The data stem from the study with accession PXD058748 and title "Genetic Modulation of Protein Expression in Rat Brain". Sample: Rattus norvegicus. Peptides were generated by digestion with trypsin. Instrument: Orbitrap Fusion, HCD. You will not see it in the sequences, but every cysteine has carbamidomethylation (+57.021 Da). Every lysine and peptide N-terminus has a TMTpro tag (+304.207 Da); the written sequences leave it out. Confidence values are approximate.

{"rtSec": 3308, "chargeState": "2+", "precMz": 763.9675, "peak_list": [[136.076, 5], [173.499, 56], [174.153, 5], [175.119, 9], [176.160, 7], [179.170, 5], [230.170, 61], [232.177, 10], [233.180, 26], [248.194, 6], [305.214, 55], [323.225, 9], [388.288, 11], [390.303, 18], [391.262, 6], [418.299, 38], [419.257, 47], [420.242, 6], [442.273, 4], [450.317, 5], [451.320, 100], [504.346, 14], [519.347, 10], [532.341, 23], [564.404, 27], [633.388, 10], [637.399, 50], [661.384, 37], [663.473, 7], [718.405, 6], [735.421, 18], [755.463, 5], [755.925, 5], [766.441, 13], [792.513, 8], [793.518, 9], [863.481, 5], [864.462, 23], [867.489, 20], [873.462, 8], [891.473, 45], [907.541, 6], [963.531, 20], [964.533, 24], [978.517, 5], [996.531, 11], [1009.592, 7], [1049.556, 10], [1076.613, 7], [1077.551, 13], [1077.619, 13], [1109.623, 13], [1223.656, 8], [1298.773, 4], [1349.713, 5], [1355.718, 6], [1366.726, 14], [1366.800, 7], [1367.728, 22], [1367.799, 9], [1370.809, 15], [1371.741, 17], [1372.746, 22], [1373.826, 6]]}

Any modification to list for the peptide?
No modification to report.

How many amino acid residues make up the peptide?
It has 8 residues.

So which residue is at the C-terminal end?
Lysine, i.e. K.

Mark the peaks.
451.320 = y1 +K; 564.404 = y2 +I; 663.473 = y3 +V; 792.513 = y4 +E; 907.541 = y5 +D; 418.299 = b1 +L; 519.347 = b2 +T; 735.421 = b4 +TD; 864.462 = b5 +E; 963.531 = b6 +V; 1076.613 = b7 +I; 390.303 = a1; 305.214 = cleaved tag; 964.533 = b6+i

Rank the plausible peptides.
LTTDEVIK - 0.99

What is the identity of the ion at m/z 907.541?
m/z 907.541 is y5: the last 5 residues (DEVIK), charge 1+.

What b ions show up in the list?
b1, b2, b4, b5, b6 and b7.

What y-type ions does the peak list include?
y1, y2, y3, y4 and y5.

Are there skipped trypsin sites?
There are none.